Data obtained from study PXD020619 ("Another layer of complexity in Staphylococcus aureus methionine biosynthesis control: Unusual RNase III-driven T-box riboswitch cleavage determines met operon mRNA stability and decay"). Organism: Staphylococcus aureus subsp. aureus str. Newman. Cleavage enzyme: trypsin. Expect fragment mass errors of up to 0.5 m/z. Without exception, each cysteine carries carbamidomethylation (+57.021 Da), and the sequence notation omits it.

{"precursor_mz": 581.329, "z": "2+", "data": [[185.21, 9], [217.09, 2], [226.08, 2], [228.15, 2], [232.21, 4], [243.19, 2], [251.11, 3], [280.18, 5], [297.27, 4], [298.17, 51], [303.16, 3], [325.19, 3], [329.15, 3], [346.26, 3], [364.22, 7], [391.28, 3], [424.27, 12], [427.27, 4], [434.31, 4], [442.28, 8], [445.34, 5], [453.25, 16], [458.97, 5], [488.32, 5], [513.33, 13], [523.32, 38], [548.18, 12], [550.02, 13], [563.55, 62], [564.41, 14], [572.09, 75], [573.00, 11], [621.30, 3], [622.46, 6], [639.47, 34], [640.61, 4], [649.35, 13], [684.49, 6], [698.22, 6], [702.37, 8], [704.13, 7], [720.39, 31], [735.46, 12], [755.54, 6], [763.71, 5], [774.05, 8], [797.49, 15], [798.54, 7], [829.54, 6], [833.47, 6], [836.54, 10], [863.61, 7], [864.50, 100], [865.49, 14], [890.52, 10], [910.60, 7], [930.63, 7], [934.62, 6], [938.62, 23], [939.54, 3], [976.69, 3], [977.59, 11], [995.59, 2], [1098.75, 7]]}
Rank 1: TQVITSSFIR(+10)
Match confidence: good, 95%
Modified residues: a heavy SILAC label on R10
Formula: C45[13C]6H86N10[15N]4O16
Intensity explained: 43%
Backbone bonds with an ion: 5 of 9
Protein: Phage protein (EIG94_07080, A0A2I7Y9C6)
Residues: 481-490
Protein's organism: Staphylococcus aureus
Residues the ladder does not order: T1-V3, T5-S7
Assignments:
y1	185.21
y2-H2O	280.18
y2	298.17
b3	329.15
b4-H2O	424.27
y3-H2O	427.27
b4	442.28
y3	445.34
precursor-H2O²⁺	572.09
y6-H2O	702.37
y6	720.39
y7	833.47
b8	864.50
b8+i	865.49
b9	977.59